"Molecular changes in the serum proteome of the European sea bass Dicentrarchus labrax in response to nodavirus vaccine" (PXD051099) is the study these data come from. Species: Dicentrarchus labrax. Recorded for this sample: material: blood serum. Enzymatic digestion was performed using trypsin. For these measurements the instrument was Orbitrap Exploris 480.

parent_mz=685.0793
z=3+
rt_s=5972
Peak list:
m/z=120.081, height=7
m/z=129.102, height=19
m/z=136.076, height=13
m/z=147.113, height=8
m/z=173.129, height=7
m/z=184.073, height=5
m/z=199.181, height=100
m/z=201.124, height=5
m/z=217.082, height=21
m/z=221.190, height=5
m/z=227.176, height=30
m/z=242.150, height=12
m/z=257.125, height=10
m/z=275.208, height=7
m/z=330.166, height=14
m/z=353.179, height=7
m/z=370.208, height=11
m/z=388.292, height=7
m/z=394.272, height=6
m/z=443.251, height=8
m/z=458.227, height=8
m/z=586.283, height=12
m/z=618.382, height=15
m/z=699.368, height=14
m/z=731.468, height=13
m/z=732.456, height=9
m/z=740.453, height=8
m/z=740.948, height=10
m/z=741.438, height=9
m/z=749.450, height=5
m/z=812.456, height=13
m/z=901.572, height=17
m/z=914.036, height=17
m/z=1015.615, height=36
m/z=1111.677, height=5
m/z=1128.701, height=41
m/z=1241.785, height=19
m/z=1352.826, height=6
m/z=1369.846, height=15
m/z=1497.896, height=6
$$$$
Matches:
* IISEIQQIINGLITELKK (0.99)
Molecular formula: C93H165N23O28 | Calculated mass: 2052.2194 Da | Error: -1.6 ppm | Backbone bonds with an ion: 13 of 17 | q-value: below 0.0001 | From protein: Vitellogenin domain-containing protein (apobb.1, A0A8C4GX89) | Position in protein: 2419-2436 | Protein's organism: Dicentrarchus labrax | Precursor neutral mass: 2052.216 Da | Residues whose order the peaks leave open: S3-E4, G11-L12, T14-E15
Interpreted peaks:
129.102: y1-H2O
147.113: y1
173.129: int. IS-CO
199.181: a2
201.124: int. IS
217.082: int. SE
227.176: b2
242.150: int. IQ
257.125: int. QQ
275.208: y2
330.166: int. ISE
370.208: int. IQQ
388.292: y3
443.251: b4
458.227: int. SEIQ
618.382: y5
731.468: y6
740.453: y13-H2O^2+
740.948: y13-NH3^2+
749.450: y13^2+
812.456: b7
901.572: y8
914.036: y16^2+
1015.615: y9
1111.677: y10-NH3
1128.701: y10
1241.785: y11
1352.826: y12-NH3
1369.846: y12
1497.896: y13